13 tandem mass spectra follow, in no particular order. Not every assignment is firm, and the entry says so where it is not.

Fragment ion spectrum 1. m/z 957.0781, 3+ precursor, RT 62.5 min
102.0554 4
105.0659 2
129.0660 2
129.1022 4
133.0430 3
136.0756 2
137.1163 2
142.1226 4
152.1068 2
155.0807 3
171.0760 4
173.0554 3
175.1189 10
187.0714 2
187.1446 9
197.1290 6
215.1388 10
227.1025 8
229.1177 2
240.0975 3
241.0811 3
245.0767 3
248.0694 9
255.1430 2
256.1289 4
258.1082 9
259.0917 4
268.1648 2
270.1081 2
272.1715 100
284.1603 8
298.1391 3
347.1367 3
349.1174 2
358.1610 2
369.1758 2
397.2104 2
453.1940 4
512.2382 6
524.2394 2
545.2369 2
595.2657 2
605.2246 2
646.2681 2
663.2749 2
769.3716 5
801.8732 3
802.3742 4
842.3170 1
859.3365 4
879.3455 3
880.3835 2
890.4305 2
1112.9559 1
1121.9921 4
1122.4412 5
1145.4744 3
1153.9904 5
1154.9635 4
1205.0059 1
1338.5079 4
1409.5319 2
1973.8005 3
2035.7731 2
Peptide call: LTSC[+57.0215]TPGLEDEKEASENETDM[+15.9949]EDPR (0.90)
Chemical formula: C113H181N31O52S2
Calculated mass: 2868.1913 Da
Source protein: Nesprin-2 (SYNE2, Q8WXH0)
Protein's organism: Homo sapiens
Ion assignments: Imm-E = 102.0554, Imm-C(cam) = 133.0430, internal PG = 155.0807, y1 = 175.1189, a2 = 187.1446, b2-H2O = 197.1290, b2 = 215.1388, internal ED = 245.0767, internal SC[+57.0215] = 248.0694, y2-NH3 = 255.1430, internal TPG = 256.1289, internal PGL = 268.1648, y2 = 272.1715, b3-H2O = 284.1603, internal TSC[+57.0215] = 349.1174, internal LED = 358.1610, internal PGLE = 397.2104, internal PGLED = 512.2382, b5-H2O = 545.2369, y5 = 663.2749, y7 = 879.3455, y9 = 1122.4412, y20-NH3++ = 1145.4744, y20++ = 1153.9904, y11 = 1338.5079

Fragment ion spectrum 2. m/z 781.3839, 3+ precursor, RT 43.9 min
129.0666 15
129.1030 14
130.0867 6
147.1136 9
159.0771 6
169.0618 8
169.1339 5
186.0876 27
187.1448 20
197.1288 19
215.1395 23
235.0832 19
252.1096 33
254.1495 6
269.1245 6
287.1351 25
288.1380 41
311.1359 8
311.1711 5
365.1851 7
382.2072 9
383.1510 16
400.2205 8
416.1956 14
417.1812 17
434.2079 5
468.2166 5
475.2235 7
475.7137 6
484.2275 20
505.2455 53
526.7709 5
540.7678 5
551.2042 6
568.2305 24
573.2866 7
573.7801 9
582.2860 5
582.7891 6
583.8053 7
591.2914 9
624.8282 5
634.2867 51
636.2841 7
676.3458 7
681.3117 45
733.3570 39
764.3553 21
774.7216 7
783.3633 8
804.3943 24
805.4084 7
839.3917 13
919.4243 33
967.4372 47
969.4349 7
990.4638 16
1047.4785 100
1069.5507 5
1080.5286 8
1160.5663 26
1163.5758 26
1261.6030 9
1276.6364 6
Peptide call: NHMGQLTGQLTIGADAVEAQC[+57.0215]K (0.90)
Chemical formula: C96H160N30O34S2
Calculated mass: 2341.1155 Da
Source protein: Zeta-sarcoglycan (SGCZ, Q96LD1)
Protein's organism: Homo sapiens
Ion assignments: y1-H2O = 129.1030, y1-NH3 = 130.0867, y1 = 147.1136, b2-NH3 = 235.0832, b2 = 252.1096, internal TGQ-H2O = 269.1245, internal TGQ = 287.1351, b3 = 383.1510, internal GQLT = 400.2205, b9-H2O++ = 475.2235, b9-NH3++ = 475.7137, b9++ = 484.2275, b10++ = 540.7678, b5-NH3 = 551.2042, b5 = 568.2305, b11-H2O++ = 582.2860, b11-H2O++ iso1 = 582.7891, b11++ = 591.2914, b13++ = 676.3458, b6 = 681.3117, b7-H2O = 764.3553, b8 = 839.3917, b9 = 967.4372, b10 = 1080.5286, b11-H2O = 1163.5758

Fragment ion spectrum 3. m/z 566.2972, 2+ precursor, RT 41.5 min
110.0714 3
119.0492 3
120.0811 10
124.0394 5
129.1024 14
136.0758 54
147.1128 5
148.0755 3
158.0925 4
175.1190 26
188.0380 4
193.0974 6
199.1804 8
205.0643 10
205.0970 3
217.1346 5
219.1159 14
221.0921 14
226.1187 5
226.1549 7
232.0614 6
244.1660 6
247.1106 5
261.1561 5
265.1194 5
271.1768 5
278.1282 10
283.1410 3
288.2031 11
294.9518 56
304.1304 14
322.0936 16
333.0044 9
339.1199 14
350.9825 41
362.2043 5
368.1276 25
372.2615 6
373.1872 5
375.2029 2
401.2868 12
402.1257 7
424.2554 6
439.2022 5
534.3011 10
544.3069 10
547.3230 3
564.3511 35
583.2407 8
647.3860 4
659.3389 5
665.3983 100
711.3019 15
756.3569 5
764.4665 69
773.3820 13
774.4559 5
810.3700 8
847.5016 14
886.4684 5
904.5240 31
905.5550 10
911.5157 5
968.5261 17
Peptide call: YGM[+15.9949]VTYLLR (0.99)
Chemical formula: C52H82N12O14S
Calculated mass: 1130.5794 Da
Source protein: Glycerol-3-phosphate acyltransferase 4 (GPAT4, Q86UL3)
Protein's organism: Homo sapiens
Ion assignments: Imm-Y = 136.0758, y1-NH3 = 158.0925, y1 = 175.1190, a2 = 193.0974, internal GM[+15.9949] = 205.0643, internal M[+15.9949]V-CO = 219.1159, b2 = 221.0921, internal M[+15.9949]V = 247.1106, internal TY = 265.1194, y2-NH3 = 271.1768, y2 = 288.2031, b3-CH4SO = 304.1304, b3 = 368.1276, y3 = 401.2868, parent-CH4SO++ = 534.3011, y4-NH3 = 547.3230, y4 = 564.3511, y5-H2O = 647.3860, y5 = 665.3983, y6 = 764.4665, y7-CH4SO = 847.5016, y8-CH4SO = 904.5240, y8 = 968.5261

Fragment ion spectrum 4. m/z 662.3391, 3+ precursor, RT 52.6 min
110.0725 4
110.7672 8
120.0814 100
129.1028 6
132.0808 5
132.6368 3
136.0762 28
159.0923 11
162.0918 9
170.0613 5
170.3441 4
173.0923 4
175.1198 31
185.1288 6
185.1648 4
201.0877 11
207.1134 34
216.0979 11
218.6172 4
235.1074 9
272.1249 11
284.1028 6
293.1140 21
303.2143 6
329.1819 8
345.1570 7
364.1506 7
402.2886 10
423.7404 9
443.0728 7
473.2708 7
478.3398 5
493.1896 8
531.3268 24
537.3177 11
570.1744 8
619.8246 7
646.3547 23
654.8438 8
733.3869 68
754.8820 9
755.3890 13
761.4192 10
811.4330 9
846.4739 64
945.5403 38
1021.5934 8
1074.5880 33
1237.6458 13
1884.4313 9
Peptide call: FSQLAEAYEVLSDEVKR at M+1 (0.90)
Chemical formula: C88H138N22O30
Calculated mass: 1982.9949 Da
Source protein: DnaJ homolog subfamily A member 3, mitochondrial (DNAJA3, Q96EY1)
Protein's organism: Homo sapiens
Ion assignments: Imm-F = 120.0814, Imm-Y = 136.0762, internal AE-CO = 173.0923, y1 = 175.1198, internal LA = 185.1288, internal AE = 201.0877, a2 = 207.1134, internal SQ = 216.0979, b2 = 235.1074, internal AEA = 272.1249, internal YE = 293.1140, y2 = 303.2143, internal SQL = 329.1819, b3-H2O = 345.1570, internal EAY = 364.1506, y3 = 402.2886, y7++ = 423.7404, y8++ = 473.2708, y4 = 531.3268, y5 = 646.3547, y11++ = 654.8438, y6 = 733.3869, y13++ = 754.8820, y13++ iso1 = 755.3890, y14++ = 811.4330, y7 = 846.4739, y8 = 945.5403, y9 = 1074.5880, y10 = 1237.6458

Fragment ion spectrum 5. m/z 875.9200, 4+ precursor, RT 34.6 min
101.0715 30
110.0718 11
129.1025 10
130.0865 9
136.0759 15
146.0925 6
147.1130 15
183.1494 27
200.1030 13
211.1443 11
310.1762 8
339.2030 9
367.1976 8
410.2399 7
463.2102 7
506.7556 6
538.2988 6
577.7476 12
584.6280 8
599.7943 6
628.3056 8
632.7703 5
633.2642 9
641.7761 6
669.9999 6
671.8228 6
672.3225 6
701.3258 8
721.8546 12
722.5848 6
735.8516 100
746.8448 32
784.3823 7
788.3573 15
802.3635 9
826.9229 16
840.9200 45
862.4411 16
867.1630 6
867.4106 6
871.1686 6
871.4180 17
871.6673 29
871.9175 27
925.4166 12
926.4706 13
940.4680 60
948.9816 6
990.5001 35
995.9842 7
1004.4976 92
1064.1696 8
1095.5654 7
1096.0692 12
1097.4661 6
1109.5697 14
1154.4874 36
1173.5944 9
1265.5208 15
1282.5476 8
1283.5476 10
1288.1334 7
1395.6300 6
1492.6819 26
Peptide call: RRQTNNQNWGSQPIAQQPLQGGDHSGNYGYK at M+1 (0.90)
Chemical formula: C148H223N51O49
Calculated mass: 3498.6526 Da
Source protein: Heterogeneous nuclear ribonucleoprotein Q (SYNCRIP, O60506)
Protein's organism: Homo sapiens
Ion assignments: Imm-Q = 101.0715, Imm-H = 110.0718, y1-H2O = 129.1025, y1-NH3 = 130.0865, Imm-Y = 136.0759, y1 = 147.1130, internal PI-CO = 183.1494, internal AQ = 200.1030, internal PI = 211.1443, y2 = 310.1762, internal QPI = 339.2030, y3 = 367.1976, internal QPIA = 410.2399, y8++ = 463.2102, b8++ = 506.7556, internal PIAQQ = 538.2988, y11++ = 577.7476, b15+++ = 584.6280, b9++ = 599.7943, b10++ = 628.3056, y12-H2O++ = 632.7703, y12-NH3++ = 633.2642, y12++ = 641.7761, b17+++ = 669.9999, b11++ = 671.8228, b11++ iso1 = 672.3225, y6 = 701.3258, b12++ = 735.8516, y14++ = 746.8448, b13++ = 784.3823, y7 = 788.3573, y15-NH3++ = 802.3635, b14++ = 840.9200, parent-H2O++++ = 871.1686, parent-NH3++++ = 871.4180, parent-NH3++++ iso1 = 871.6673, parent-NH3++++ iso2 = 871.9175, y8 = 925.4166, b16++ = 940.4680, b17-NH3++ = 995.9842, b17++ = 1004.4976, b29+++ = 1064.1696, y10 = 1097.4661, b19++ = 1109.5697, y11 = 1154.4874, b20++ = 1173.5944, y12-NH3 = 1265.5208, y12 = 1282.5476, y12 iso1 = 1283.5476, b23++ = 1288.1334, y13 = 1395.6300, y14 = 1492.6819

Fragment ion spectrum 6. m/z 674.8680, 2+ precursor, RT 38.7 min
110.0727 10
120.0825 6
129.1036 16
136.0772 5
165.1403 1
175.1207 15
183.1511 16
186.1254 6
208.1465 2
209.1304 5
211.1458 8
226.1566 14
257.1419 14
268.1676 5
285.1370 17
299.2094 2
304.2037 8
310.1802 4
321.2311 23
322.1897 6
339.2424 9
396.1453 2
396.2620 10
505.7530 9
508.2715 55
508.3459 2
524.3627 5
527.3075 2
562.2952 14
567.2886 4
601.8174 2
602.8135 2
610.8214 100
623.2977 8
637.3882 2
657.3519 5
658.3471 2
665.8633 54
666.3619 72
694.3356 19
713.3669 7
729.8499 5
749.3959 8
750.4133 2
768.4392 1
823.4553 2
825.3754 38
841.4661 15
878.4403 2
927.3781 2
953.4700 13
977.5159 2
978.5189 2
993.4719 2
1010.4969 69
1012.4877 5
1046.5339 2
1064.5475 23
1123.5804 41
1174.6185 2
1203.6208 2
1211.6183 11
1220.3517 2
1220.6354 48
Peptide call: KPLGKMADWFR (0.99)
Chemical formula: C63H97N17O14S
Calculated mass: 1347.7122 Da
Source protein: Toll/interleukin-1 receptor domain-containing adapter protein (TIRAP, P58753)
Protein's organism: Homo sapiens
Ion assignments: Imm-F = 120.0825, y1 = 175.1207, internal PL-CO = 183.1511, internal GK = 186.1254, b2-H2O = 208.1465, b2-NH3 = 209.1304, internal PL = 211.1458, b2 = 226.1566, internal PLG = 268.1676, internal LGK = 299.2094, b3-H2O = 321.2311, y2 = 322.1897, b3 = 339.2424, b4 = 396.2620, y8++ = 505.7530, y3 = 508.2715, b5 = 524.3627, internal PLGKM = 527.3075, y9++ = 562.2952, y10-H2O++ = 601.8174, y10++ = 610.8214, y4 = 623.2977, b6-H2O = 637.3882, parent-H2O++ = 665.8633, parent-NH3++ = 666.3619, y5 = 694.3356, b8-H2O = 823.4553, y6 = 825.3754, b8 = 841.4661, y7 = 953.4700, y8-NH3 = 993.4719, y8 = 1010.4969, y9 = 1123.5804, b10 = 1174.6185, y10-NH3 = 1203.6208, y10 = 1220.6354

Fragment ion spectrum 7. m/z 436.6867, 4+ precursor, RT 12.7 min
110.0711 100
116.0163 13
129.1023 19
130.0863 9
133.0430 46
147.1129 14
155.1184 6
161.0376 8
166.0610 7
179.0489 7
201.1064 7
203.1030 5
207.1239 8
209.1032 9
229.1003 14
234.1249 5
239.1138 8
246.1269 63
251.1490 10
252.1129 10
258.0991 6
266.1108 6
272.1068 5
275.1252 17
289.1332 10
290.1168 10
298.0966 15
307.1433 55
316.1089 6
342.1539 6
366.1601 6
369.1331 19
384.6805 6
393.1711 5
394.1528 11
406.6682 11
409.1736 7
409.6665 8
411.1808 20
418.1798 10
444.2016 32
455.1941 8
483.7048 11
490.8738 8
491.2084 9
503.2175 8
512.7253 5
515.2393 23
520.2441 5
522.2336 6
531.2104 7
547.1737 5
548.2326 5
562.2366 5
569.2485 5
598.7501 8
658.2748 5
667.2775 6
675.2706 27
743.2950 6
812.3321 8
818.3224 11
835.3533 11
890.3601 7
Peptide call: C[+57.0215]LHHTEGPHC[+57.0215]AHC[+57.0215]K (0.99)
Chemical formula: C70H106N26O21S3
Calculated mass: 1742.7188 Da
Source protein: Laminin subunit beta-2 (LAMB2, P55268)
Protein's organism: Homo sapiens
Ion assignments: Imm-H = 110.0711, y1-H2O = 129.1023, y1-NH3 = 130.0863, a1 = 133.0430, y1 = 147.1129, internal AH = 209.1032, internal HT = 239.1138, a2 = 246.1269, internal LH = 251.1490, internal HH = 275.1252, y2-H2O = 289.1332, y2-NH3 = 290.1168, internal HC[+57.0215] = 298.0966, y2 = 307.1433, internal HC[+57.0215]A = 369.1331, b3-H2O = 393.1711, y6++ = 406.6682, b7-H2O++ = 409.1736, b3 = 411.1808, b7++ = 418.1798, y3 = 444.2016, y7++ = 455.1941, y8++ = 483.7048, y12+++ = 490.8738, y12+++ iso1 = 491.2084, y4 = 515.2393, y10++ = 598.7501, y11-H2O++ = 658.2748, y11++ = 667.2775, y5 = 675.2706, y6 = 812.3321, b7 = 835.3533

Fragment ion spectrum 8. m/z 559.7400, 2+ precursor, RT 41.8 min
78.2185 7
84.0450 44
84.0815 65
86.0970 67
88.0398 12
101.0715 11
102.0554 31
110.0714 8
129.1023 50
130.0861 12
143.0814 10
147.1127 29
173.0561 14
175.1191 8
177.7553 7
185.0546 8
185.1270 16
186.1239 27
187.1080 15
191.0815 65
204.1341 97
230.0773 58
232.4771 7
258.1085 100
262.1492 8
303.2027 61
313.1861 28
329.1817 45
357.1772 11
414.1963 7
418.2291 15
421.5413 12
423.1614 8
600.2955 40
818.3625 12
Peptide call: QQ[+0.9840]C[+57.0215]TC[+57.0215]HVGK (0.65); alternatively Q[+0.9840]QC[+57.0215]TC[+57.0215]HVGK (0.35)
Source protein: IgGFc-binding protein (FCGBP, Q9Y6R7)
Protein's organism: Homo sapiens
Ion assignments (best match): Imm-Q-NH3 = 84.0450, Imm-K-NH3 = 84.0815, a1 = 101.0715, Imm-H = 110.0714, y1-H2O = 129.1023, y1-NH3 = 130.0861, y1 = 147.1127, y2-H2O = 186.1239, y2-NH3 = 187.1080, y2 = 204.1341, b2 = 258.1085, y3 = 303.2027, y5 = 600.2955

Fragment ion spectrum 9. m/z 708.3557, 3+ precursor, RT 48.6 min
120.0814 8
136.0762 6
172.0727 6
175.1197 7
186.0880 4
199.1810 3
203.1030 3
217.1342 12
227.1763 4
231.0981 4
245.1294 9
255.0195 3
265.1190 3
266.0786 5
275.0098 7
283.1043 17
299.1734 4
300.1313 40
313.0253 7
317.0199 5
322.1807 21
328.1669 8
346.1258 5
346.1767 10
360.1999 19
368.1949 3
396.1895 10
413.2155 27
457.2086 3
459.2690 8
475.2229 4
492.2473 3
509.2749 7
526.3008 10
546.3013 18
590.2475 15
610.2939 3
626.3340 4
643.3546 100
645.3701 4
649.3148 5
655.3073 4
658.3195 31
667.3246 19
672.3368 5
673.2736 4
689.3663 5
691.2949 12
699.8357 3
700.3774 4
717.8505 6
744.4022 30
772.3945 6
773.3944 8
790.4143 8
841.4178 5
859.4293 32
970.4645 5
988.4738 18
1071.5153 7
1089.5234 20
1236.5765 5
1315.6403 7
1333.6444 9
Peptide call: NGQLIYTPFTEDTPSVGQR (0.99)
Chemical formula: C93H143N25O32
Calculated mass: 2122.0331 Da
Source protein: Presenilin-2 (PSEN2, P49810)
Protein's organism: Homo sapiens
Ion assignments: Imm-F = 120.0814, Imm-Y = 136.0762, b2 = 172.0727, y1 = 175.1197, internal GQ = 186.0880, internal LI-CO = 199.1810, internal TE-CO = 203.1030, internal PF-CO = 217.1342, internal LI = 227.1763, internal TE = 231.0981, internal PF = 245.1294, internal YT = 265.1190, b3-NH3 = 283.1043, internal GQL = 299.1734, b3 = 300.1313, y6++ = 322.1807, internal TPF-H2O = 328.1669, internal TED = 346.1258, internal TPF = 346.1767, y3 = 360.1999, b4-NH3 = 396.1895, b4 = 413.2155, y4 = 459.2690, internal PFTE = 475.2229, b5-NH3 = 509.2749, b5 = 526.3008, y5 = 546.3013, internal PFTED = 590.2475, y6-NH3 = 626.3340, y6 = 643.3546, y12-H2O++ = 658.3195, y12++ = 667.3246, b6-NH3 = 672.3368, b6 = 689.3663, internal PFTEDT = 691.2949, y13++ = 717.8505, y7 = 744.4022, b7-H2O = 772.3945, b7 = 790.4143, y8-H2O = 841.4178, y8 = 859.4293, y9-H2O = 970.4645, y9 = 988.4738, y10-H2O = 1071.5153, y10 = 1089.5234, y12-H2O = 1315.6403, y12 = 1333.6444

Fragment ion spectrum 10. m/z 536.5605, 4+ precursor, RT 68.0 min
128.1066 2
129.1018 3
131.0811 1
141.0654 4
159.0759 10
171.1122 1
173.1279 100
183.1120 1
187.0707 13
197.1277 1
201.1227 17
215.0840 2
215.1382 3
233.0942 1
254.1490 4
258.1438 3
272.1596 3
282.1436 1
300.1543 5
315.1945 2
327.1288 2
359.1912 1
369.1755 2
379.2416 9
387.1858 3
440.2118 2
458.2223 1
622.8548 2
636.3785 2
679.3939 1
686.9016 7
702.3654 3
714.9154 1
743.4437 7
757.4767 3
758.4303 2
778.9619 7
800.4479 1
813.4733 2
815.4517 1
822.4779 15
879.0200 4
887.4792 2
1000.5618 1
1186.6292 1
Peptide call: SLGEISALTSKLADLRRQGK (0.90)
Chemical formula: C91H163N29O30
Calculated mass: 2142.2121 Da
Source protein: Vinculin (VCL, P18206)
Protein's organism: Homo sapiens
Ion assignments: y1-H2O = 129.1018, internal SA-CO = 131.0811, internal SA-H2O = 141.0654, internal SA = 159.0759, internal LG = 171.1122, a2 = 173.1279, b2-H2O = 183.1120, internal GE = 187.0707, internal LT-H2O = 197.1277, b2 = 201.1227, internal LT = 215.1382, internal ISA-H2O = 254.1490, b3 = 258.1438, internal ISA = 272.1596, internal LGE-H2O = 282.1436, internal LGE = 300.1543, a4 = 359.1912, b4-H2O = 369.1755, y6++ = 379.2416, b4 = 387.1858, y11++ = 636.3785, y12++ = 686.9016, y13++ = 743.4437, y6 = 757.4767, y14++ = 778.9619, y15-H2O++ = 813.4733, y15++ = 822.4779, y16++ = 879.0200

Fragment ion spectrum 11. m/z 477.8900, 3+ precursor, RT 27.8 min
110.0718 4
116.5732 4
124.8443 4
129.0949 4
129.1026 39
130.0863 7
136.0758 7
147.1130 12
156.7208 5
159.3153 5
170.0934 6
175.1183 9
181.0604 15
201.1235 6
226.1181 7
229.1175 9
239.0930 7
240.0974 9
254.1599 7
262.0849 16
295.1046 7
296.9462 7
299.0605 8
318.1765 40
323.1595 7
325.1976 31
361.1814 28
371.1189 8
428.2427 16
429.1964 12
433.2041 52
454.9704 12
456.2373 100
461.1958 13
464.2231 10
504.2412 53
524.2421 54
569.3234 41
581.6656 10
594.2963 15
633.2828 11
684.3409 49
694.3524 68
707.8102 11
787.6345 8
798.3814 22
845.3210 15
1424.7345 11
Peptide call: RPAMLDNEADGNK at M+1 (0.90)
Chemical formula: C57H95N19O22S
Calculated mass: 1429.6620 Da
Source protein: Ubiquitin carboxyl-terminal hydrolase 7 (USP7, Q93009)
Protein's organism: Homo sapiens
Ion assignments: y1-H2O = 129.1026, y1-NH3 = 130.0863, y1 = 147.1130, internal LD-CO = 201.1235, internal LD = 229.1175, b2 = 254.1599, y3 = 318.1765, b3 = 325.1976, a4 = 428.2427, y4 = 433.2041, b4 = 456.2373, b8++ = 464.2231, y5 = 504.2412, b5 = 569.3234, y6 = 633.2828, b6 = 684.3409, b7 = 798.3814, y8-NH3 = 845.3210

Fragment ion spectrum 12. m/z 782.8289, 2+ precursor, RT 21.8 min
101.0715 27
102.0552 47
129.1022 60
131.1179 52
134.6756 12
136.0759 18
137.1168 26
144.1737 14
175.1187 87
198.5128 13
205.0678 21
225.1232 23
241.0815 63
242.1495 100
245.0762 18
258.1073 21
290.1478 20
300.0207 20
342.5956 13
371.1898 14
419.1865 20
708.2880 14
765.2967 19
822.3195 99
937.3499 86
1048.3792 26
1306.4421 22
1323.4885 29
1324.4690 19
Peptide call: LQEEQDGGSSDEDR (0.99)
Chemical formula: C59H93N19O31
Calculated mass: 1563.6285 Da
Source protein: Probable ATP-dependent RNA helicase DHX34 (DHX34, Q14147)
Protein's organism: Homo sapiens
Ion assignments: Imm-Q = 101.0715, Imm-E = 102.0552, y1 = 175.1187, b2-NH3 = 225.1232, b2 = 242.1495, internal DE = 245.0762, internal QE = 258.1073, y2 = 290.1478, b3 = 371.1898, y3 = 419.1865, y6 = 708.2880, y7 = 765.2967, y8 = 822.3195, y9 = 937.3499, y10-NH3 = 1048.3792, y12-NH3 = 1306.4421, y12 = 1323.4885

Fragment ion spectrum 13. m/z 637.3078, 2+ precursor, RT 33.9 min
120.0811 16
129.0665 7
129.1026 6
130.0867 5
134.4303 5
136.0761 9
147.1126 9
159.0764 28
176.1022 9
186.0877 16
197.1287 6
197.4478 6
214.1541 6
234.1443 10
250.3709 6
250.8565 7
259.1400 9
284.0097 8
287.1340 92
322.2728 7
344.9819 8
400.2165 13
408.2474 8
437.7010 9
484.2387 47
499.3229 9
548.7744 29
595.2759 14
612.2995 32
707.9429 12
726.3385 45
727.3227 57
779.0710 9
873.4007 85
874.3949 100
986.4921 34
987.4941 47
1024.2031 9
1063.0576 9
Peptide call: TGQIFNQSYSK at M+1 (0.85); alternatively TGQIFN[+0.9840]QSYSK (0.05)
Chemical formula: C56H85N15O19
Calculated mass: 1271.6146 Da
Source protein: Growth hormone variant (GH2, P01242)
Protein's organism: Homo sapiens
Ion assignments (best match): Imm-F = 120.0811, y1-H2O = 129.1026, y1-NH3 = 130.0867, Imm-Y = 136.0761, y1 = 147.1126, b2 = 159.0764, internal GQ = 186.0877, y2 = 234.1443, a3 = 259.1400, b3 = 287.1340, b4 = 400.2165, y4 = 484.2387, y9-H2O++ = 548.7744, y5-NH3 = 595.2759, y5 = 612.2995, y6 = 726.3385, y7 = 873.4007, y8 = 986.4921, y8 iso1 = 987.4941

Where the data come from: Organism of origin: Homo sapiens. Proteins were proteolysed with trypsin. Acquired with HCD fragmentation.